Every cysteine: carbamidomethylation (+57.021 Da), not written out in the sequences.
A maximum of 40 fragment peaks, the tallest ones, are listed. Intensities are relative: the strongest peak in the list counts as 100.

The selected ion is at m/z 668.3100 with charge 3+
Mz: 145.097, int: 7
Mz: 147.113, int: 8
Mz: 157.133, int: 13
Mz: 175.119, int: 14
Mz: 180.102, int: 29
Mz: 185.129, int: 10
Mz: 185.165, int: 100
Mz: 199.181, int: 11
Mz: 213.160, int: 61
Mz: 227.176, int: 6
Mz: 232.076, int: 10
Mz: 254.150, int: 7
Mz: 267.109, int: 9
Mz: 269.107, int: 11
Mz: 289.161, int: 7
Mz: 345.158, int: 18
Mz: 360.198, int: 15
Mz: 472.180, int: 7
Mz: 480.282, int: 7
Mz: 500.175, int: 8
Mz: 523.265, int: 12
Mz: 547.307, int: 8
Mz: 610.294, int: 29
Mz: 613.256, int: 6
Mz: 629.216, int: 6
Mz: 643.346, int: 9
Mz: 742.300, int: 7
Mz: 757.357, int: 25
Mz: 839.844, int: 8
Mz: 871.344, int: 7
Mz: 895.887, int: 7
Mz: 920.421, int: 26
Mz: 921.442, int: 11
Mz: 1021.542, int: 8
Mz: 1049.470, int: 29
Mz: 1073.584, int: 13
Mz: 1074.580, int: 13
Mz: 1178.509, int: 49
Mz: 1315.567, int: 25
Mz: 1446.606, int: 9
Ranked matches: {"VLIACMHEEYFSYANR": "99%"}
Mods: only the fixed ones; Molecular formula: C89H131N23O26S2; Error: +0.2 ppm; Intensity explained: 76%; Backbone bonds with an ion: 12 of 15; Protein's organism: Helicobacter pylori
Labelled peaks: y1 +R (175.119), y2 +N (289.161), y3 +A (360.198), y4 +Y (523.265), y5 +S (610.294), y6 +F (757.357), y7 +Y (920.421), y8 +E (1049.470), y9 +E (1178.509), y10 +H (1315.567), y11 +M (1446.606), y14 2+ +IAC (895.887), b2 +VL (213.160), a2 (185.165), int. IA-CO (157.133), int. IA (185.129), int. LI-CO (199.181), int. LI (227.176), int. AC (232.076), int. HE (267.109), int. MH (269.107), int. IAC (345.158), int. ACMH (500.175)

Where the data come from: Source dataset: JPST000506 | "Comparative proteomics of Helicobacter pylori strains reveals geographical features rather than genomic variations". The sample: organism: Helicobacter pylori. Proteolysis was carried out with trypsin.